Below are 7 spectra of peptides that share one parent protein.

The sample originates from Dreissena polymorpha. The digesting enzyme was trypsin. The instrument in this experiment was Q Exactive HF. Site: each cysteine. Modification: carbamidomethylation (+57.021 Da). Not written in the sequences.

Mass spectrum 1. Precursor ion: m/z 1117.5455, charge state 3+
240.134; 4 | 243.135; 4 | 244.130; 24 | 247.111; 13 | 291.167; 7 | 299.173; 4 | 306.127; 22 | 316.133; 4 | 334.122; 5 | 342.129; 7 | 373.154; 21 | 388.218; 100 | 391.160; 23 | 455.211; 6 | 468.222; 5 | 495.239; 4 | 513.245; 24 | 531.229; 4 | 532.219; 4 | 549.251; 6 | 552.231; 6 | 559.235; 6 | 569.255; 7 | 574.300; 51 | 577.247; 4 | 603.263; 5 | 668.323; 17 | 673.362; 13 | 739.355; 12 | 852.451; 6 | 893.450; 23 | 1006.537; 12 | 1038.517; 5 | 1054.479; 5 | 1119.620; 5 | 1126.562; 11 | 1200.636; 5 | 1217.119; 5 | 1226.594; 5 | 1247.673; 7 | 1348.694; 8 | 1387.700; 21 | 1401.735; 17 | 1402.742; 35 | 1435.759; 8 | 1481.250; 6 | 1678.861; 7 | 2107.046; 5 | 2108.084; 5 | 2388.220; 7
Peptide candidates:
- GSVM[Oxidation]WPEDLNVAIEDKDSTGALLGYVWPSGK (99%)
Fragment matches:
240.134; 4 "?" | 243.135; 4 "int IE" | 244.130; 24 "b3" | 247.111; 13 "int VM[Oxidation]" | 291.167; 7 "y3" | 299.173; 4 "?" | 306.127; 22 "int M[Oxidation]W-CO" | 316.133; 4 "?" | 334.122; 5 "int M[Oxidation]W" | 342.129; 7 "int PED" | 373.154; 21 "b4-H2O" | 388.218; 100 "y4" | 391.160; 23 "b4" | 455.211; 6 "int PEDL" | 468.222; 5 "?" | 495.239; 4 "?" | 513.245; 24 "b5-CH4SO" | 531.229; 4 "?" | 532.219; 4 "?" | 549.251; 6 "a5" | 552.231; 6 "?" | 559.235; 6 "b5-H2O" | 569.255; 7 "int PEDLN" | 574.300; 51 "y5" | 577.247; 4 "b5" | 603.263; 5 "?" | 668.323; 17 "int PEDLNV" | 673.362; 13 "y6" | 739.355; 12 "?" | 852.451; 6 "?" | 893.450; 23 "y8" | 1006.537; 12 "y9" | 1038.517; 5 "?" | 1054.479; 5 "?" | 1119.620; 5 "y10" | 1126.562; 11 "?" | 1200.636; 5 "?" | 1217.119; 5 "y23++" | 1226.594; 5 "?" | 1247.673; 7 "y12" | 1348.694; 8 "?" | 1387.700; 21 "y26++" | 1401.735; 17 "?" | 1402.742; 35 "?" | 1435.759; 8 "y14" | 1481.250; 6 "?" | 1678.861; 7 "y16" | 2107.046; 5 "y20" | 2108.084; 5 "?" | 2388.220; 7 "?"

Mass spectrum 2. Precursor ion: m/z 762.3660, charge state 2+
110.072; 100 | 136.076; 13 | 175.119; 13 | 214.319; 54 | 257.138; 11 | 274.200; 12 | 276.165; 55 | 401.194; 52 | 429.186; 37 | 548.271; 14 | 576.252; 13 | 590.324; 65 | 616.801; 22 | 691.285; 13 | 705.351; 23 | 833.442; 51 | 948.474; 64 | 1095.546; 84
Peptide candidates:
- AGYHFDKDGKETR (99%)
Fragment matches:
110.072; 100 "imm H" | 136.076; 13 "imm Y" | 175.119; 13 "y1" | 214.319; 54 "?" | 257.138; 11 "?" | 274.200; 12 "?" | 276.165; 55 "y2" | 401.194; 52 "b7-H2O++" | 429.186; 37 "b4" | 548.271; 14 "y9++" | 576.252; 13 "b5" | 590.324; 65 "y5" | 616.801; 22 "y10++" | 691.285; 13 "b6" | 705.351; 23 "y6" | 833.442; 51 "y7" | 948.474; 64 "y8" | 1095.546; 84 "y9"

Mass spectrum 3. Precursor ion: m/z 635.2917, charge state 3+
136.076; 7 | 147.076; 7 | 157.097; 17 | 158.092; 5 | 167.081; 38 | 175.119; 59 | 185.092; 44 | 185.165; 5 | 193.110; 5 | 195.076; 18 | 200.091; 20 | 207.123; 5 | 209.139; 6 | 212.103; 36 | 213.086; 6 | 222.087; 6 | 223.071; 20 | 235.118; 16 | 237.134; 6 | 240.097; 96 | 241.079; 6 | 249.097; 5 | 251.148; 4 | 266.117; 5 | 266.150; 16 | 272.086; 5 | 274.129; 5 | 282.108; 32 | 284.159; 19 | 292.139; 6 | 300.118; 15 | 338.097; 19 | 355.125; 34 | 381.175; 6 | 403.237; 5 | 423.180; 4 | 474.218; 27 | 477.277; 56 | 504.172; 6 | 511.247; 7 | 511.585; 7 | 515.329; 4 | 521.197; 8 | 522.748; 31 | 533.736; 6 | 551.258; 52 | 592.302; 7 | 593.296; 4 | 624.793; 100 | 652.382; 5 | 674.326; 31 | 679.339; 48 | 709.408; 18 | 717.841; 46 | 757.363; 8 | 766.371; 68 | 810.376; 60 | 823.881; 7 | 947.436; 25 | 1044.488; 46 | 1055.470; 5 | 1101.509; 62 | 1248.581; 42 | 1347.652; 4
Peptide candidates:
- EQDPSVFGPHMSDSSKR (99%)
Fragment matches:
136.076; 7 "?" | 147.076; 7 "?" | 157.097; 17 "int PS-CO" | 158.092; 5 "y1-NH3" | 167.081; 38 "int PS-H2O" | 175.119; 59 "y1" | 185.092; 44 "int PS" | 185.165; 5 "?" | 193.110; 5 "?" | 195.076; 18 "?" | 200.091; 20 "?" | 207.123; 5 "int PH-CO" | 209.139; 6 "?" | 212.103; 36 "?" | 213.086; 6 "int DP" | 222.087; 6 "?" | 223.071; 20 "?" | 235.118; 16 "int PH" | 237.134; 6 "?" | 240.097; 96 "b2-H2O" | 241.079; 6 "b2-NH3" | 249.097; 5 "?" | 251.148; 4 "?" | 266.117; 5 "?" | 266.150; 16 "int PSV-H2O" | 272.086; 5 "?" | 274.129; 5 "?" | 282.108; 32 "int DPS-H2O" | 284.159; 19 "int PSV" | 292.139; 6 "int GPH" | 300.118; 15 "int DPS" | 338.097; 19 "?" | 355.125; 34 "b3-H2O" | 381.175; 6 "?" | 403.237; 5 "?" | 423.180; 4 "int GPHM" | 474.218; 27 "y8++" | 477.277; 56 "y4" | 504.172; 6 "?" | 511.247; 7 "y14+++" | 511.585; 7 "y14+++ M+1" | 515.329; 4 "?" | 521.197; 8 "?" | 522.748; 31 "y9++" | 533.736; 6 "?" | 551.258; 52 "y10++" | 592.302; 7 "y5" | 593.296; 4 "?" | 624.793; 100 "y11++" | 652.382; 5 "?" | 674.326; 31 "y12++" | 679.339; 48 "y6" | 709.408; 18 "?" | 717.841; 46 "y13++" | 757.363; 8 "y14-H2O++" | 766.371; 68 "y14++" | 810.376; 60 "y7" | 823.881; 7 "y15++" | 947.436; 25 "y8" | 1044.488; 46 "y9" | 1055.470; 5 "?" | 1101.509; 62 "y10" | 1248.581; 42 "y11" | 1347.652; 4 "y12"

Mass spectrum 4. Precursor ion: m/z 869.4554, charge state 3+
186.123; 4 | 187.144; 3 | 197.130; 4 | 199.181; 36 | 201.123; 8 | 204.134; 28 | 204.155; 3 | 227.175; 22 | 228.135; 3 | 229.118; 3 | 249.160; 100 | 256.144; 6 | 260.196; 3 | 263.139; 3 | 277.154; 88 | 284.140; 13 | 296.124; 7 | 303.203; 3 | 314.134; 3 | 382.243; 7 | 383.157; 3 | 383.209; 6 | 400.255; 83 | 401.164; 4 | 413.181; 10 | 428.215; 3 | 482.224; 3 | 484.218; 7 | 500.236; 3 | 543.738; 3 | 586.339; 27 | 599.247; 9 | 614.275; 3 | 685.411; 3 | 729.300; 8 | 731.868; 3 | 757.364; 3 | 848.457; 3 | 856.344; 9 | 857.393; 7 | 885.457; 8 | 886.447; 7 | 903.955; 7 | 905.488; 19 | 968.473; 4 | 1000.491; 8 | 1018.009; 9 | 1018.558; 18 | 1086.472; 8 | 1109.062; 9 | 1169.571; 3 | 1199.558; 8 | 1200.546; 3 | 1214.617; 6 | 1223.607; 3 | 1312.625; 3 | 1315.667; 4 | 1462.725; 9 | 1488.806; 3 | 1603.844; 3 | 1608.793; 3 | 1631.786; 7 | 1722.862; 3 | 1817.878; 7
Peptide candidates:
- LYIPSESVNDKNDILGYVWPVGK (99%)
Fragment matches:
186.123; 4 "y2-H2O" | 187.144; 3 "?" | 197.130; 4 "int PV" | 199.181; 36 "int IL-CO" | 201.123; 8 "int DI-CO" | 204.134; 28 "y2" | 204.155; 3 "?" | 227.175; 22 "int IL" | 228.135; 3 "?" | 229.118; 3 "int DI" | 249.160; 100 "a2" | 256.144; 6 "int WP-CO" | 260.196; 3 "?" | 263.139; 3 "int YV" | 277.154; 88 "b2" | 284.140; 13 "int WP" | 296.124; 7 "int PSE-H2O" | 303.203; 3 "y3" | 314.134; 3 "int PSE" | 382.243; 7 "y4-H2O" | 383.157; 3 "?" | 383.209; 6 "int VWP" | 400.255; 83 "y4" | 401.164; 4 "int PSES" | 413.181; 10 "?" | 428.215; 3 "?" | 482.224; 3 "?" | 484.218; 7 "?" | 500.236; 3 "int PSESV" | 543.738; 3 "?" | 586.339; 27 "y5" | 599.247; 9 "?" | 614.275; 3 "int PSESVN" | 685.411; 3 "y6" | 729.300; 8 "?" | 731.868; 3 "?" | 757.364; 3 "?" | 848.457; 3 "y7" | 856.344; 9 "?" | 857.393; 7 "?" | 885.457; 8 "?" | 886.447; 7 "?" | 903.955; 7 "?" | 905.488; 19 "y8" | 968.473; 4 "?" | 1000.491; 8 "?" | 1018.009; 9 "?" | 1018.558; 18 "y9" | 1086.472; 8 "?" | 1109.062; 9 "y20++" | 1169.571; 3 "?" | 1199.558; 8 "?" | 1200.546; 3 "?" | 1214.617; 6 "?" | 1223.607; 3 "?" | 1312.625; 3 "?" | 1315.667; 4 "?" | 1462.725; 9 "?" | 1488.806; 3 "y13" | 1603.844; 3 "y14" | 1608.793; 3 "?" | 1631.786; 7 "?" | 1722.862; 3 "?" | 1817.878; 7 "?"

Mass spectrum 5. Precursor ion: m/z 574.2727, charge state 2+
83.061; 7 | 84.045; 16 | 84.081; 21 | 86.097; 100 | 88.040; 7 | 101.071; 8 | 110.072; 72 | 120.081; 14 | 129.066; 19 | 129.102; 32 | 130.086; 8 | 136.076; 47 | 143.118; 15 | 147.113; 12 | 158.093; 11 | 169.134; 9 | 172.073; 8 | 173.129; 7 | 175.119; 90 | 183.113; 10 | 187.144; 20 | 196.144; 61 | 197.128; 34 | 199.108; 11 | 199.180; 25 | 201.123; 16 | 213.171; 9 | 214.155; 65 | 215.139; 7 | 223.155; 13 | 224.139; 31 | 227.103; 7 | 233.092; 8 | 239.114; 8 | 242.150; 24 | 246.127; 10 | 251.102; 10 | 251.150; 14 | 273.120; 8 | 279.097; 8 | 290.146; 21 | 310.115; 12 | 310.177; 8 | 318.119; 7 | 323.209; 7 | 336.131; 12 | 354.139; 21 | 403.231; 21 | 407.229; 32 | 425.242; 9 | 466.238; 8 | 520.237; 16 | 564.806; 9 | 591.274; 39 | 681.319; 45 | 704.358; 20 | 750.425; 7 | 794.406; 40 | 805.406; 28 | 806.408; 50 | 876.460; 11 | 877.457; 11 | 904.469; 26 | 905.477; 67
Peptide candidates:
- DTHLYDLDR (99%)
Fragment matches:
83.061; 7 "?" | 84.045; 16 "?" | 84.081; 21 "?" | 86.097; 100 "imm L/I" | 88.040; 7 "a1" | 101.071; 8 "?" | 110.072; 72 "imm H" | 120.081; 14 "?" | 129.066; 19 "?" | 129.102; 32 "?" | 130.086; 8 "?" | 136.076; 47 "imm Y" | 143.118; 15 "?" | 147.113; 12 "?" | 158.093; 11 "y1-NH3" | 169.134; 9 "?" | 172.073; 8 "?" | 173.129; 7 "?" | 175.119; 90 "y1" | 183.113; 10 "?" | 187.144; 20 "?" | 196.144; 61 "?" | 197.128; 34 "?" | 199.108; 11 "?" | 199.180; 25 "?" | 201.123; 16 "?" | 213.171; 9 "?" | 214.155; 65 "?" | 215.139; 7 "?" | 223.155; 13 "?" | 224.139; 31 "?" | 227.103; 7 "?" | 233.092; 8 "?" | 239.114; 8 "?" | 242.150; 24 "?" | 246.127; 10 "?" | 251.102; 10 "?" | 251.150; 14 "?" | 273.120; 8 "y2-NH3" | 279.097; 8 "?" | 290.146; 21 "y2" | 310.115; 12 "?" | 310.177; 8 "?" | 318.119; 7 "?" | 323.209; 7 "?" | 336.131; 12 "b3-H2O" | 354.139; 21 "b3" | 403.231; 21 "y3" | 407.229; 32 "?" | 425.242; 9 "?" | 466.238; 8 "y7++" | 520.237; 16 "?" | 564.806; 9 "?" | 591.274; 39 "?" | 681.319; 45 "y5" | 704.358; 20 "?" | 750.425; 7 "?" | 794.406; 40 "y6" | 805.406; 28 "?" | 806.408; 50 "?" | 876.460; 11 "?" | 877.457; 11 "?" | 904.469; 26 "?" | 905.477; 67 "?"
Another precursor seems to contribute: QIVTIATEDR (2+, m/z 573.31): 242.150: b2; 520.237: y4; 591.274: y5; 704.358: y6; 805.406: y7; 904.469: y8

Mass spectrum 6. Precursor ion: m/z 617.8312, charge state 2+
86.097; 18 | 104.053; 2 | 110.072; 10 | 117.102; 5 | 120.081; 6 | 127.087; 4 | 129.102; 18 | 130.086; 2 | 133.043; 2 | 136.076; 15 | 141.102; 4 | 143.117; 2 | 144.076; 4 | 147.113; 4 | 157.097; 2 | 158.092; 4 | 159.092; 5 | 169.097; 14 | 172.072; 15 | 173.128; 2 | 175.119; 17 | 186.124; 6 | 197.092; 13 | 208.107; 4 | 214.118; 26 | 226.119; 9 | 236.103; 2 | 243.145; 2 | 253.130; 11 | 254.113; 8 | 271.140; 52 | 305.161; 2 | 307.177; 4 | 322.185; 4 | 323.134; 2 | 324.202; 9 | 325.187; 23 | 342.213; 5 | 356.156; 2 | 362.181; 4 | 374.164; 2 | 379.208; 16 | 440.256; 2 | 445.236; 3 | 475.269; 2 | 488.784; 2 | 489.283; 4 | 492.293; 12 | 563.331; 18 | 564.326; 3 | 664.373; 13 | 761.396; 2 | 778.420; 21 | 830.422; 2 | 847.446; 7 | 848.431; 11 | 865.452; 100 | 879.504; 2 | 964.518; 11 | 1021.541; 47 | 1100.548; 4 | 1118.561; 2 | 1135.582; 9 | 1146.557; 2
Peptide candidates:
- VNGVSNTALGFR (99%)
Fragment matches:
86.097; 18 "imm L/I" | 104.053; 2 "?" | 110.072; 10 "?" | 117.102; 5 "?" | 120.081; 6 "imm F" | 127.087; 4 "?" | 129.102; 18 "int GV-CO" | 130.086; 2 "?" | 133.043; 2 "?" | 136.076; 15 "?" | 141.102; 4 "?" | 143.117; 2 "?" | 144.076; 4 "int NG-CO" | 147.113; 4 "?" | 157.097; 2 "int GV" | 158.092; 4 "y1-NH3" | 159.092; 5 "?" | 169.097; 14 "?" | 172.072; 15 "int NG" | 173.128; 2 "?" | 175.119; 17 "y1" | 186.124; 6 "a2" | 197.092; 13 "b2-NH3" | 208.107; 4 "?" | 214.118; 26 "b2" | 226.119; 9 "?" | 236.103; 2 "?" | 243.145; 2 "a3" | 253.130; 11 "b3-H2O" | 254.113; 8 "b3-NH3" | 271.140; 52 "b3" | 305.161; 2 "y2-NH3" | 307.177; 4 "?" | 322.185; 4 "y2" | 323.134; 2 "?" | 324.202; 9 "?" | 325.187; 23 "?" | 342.213; 5 "?" | 356.156; 2 "?" | 362.181; 4 "y3-NH3" | 374.164; 2 "int SNTA" | 379.208; 16 "y3" | 440.256; 2 "?" | 445.236; 3 "?" | 475.269; 2 "y4-NH3" | 488.784; 2 "?" | 489.283; 4 "?" | 492.293; 12 "y4" | 563.331; 18 "y5" | 564.326; 3 "?" | 664.373; 13 "y6" | 761.396; 2 "y7-NH3" | 778.420; 21 "y7" | 830.422; 2 "?" | 847.446; 7 "y8-H2O" | 848.431; 11 "y8-NH3" | 865.452; 100 "y8" | 879.504; 2 "?" | 964.518; 11 "y9" | 1021.541; 47 "y10" | 1100.548; 4 "?" | 1118.561; 2 "y11-NH3" | 1135.582; 9 "y11" | 1146.557; 2 "?"

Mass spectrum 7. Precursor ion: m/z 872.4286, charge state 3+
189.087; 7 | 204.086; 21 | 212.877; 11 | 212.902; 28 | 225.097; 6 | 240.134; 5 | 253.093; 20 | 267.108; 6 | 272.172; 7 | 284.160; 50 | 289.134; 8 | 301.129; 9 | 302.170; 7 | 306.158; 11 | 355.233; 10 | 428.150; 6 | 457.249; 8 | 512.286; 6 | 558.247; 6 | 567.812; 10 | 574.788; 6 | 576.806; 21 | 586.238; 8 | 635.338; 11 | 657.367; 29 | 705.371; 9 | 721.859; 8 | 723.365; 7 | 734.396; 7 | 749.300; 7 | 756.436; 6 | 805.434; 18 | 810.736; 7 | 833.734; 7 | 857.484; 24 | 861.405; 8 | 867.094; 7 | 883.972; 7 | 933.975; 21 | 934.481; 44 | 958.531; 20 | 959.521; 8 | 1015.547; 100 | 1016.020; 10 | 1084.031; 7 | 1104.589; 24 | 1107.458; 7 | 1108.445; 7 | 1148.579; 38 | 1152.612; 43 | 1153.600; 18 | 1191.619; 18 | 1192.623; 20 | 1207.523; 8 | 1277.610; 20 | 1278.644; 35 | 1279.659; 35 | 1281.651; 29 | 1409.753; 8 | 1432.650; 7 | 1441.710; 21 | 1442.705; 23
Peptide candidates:
- WFDHYTGAEVKEHGTTVTVNAPR (99%)
Fragment matches:
189.087; 7 "?" | 204.086; 21 "?" | 212.877; 11 "?" | 212.902; 28 "?" | 225.097; 6 "?" | 240.134; 5 "?" | 253.093; 20 "?" | 267.108; 6 "?" | 272.172; 7 "y2" | 284.160; 50 "int TTV-H2O" | 289.134; 8 "?" | 301.129; 9 "?" | 302.170; 7 "int TTV" | 306.158; 11 "a2" | 355.233; 10 "?" | 428.150; 6 "?" | 457.249; 8 "y4" | 512.286; 6 "?" | 558.247; 6 "a4" | 567.812; 10 "y11-H2O++" | 574.788; 6 "?" | 576.806; 21 "y11++" | 586.238; 8 "b4" | 635.338; 11 "?" | 657.367; 29 "y6" | 705.371; 9 "y13++" | 721.859; 8 "?" | 723.365; 7 "?" | 734.396; 7 "?" | 749.300; 7 "b5" | 756.436; 6 "y7" | 805.434; 18 "?" | 810.736; 7 "?" | 833.734; 7 "?" | 857.484; 24 "y8" | 861.405; 8 "?" | 867.094; 7 "?" | 883.972; 7 "?" | 933.975; 21 "y18++" | 934.481; 44 "y18++ M+1" | 958.531; 20 "y9" | 959.521; 8 "?" | 1015.547; 100 "y10" | 1016.020; 10 "?" | 1084.031; 7 "y20++" | 1104.589; 24 "?" | 1107.458; 7 "b9" | 1108.445; 7 "?" | 1148.579; 38 "?" | 1152.612; 43 "y11" | 1153.600; 18 "?" | 1191.619; 18 "?" | 1192.623; 20 "?" | 1207.523; 8 "?" | 1277.610; 20 "?" | 1278.644; 35 "?" | 1279.659; 35 "?" | 1281.651; 29 "y12" | 1409.753; 8 "y13" | 1432.650; 7 "?" | 1441.710; 21 "?" | 1442.705; 23 "?"

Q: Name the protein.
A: Maltase (DPMN_083432, A0A9D3Y8W0).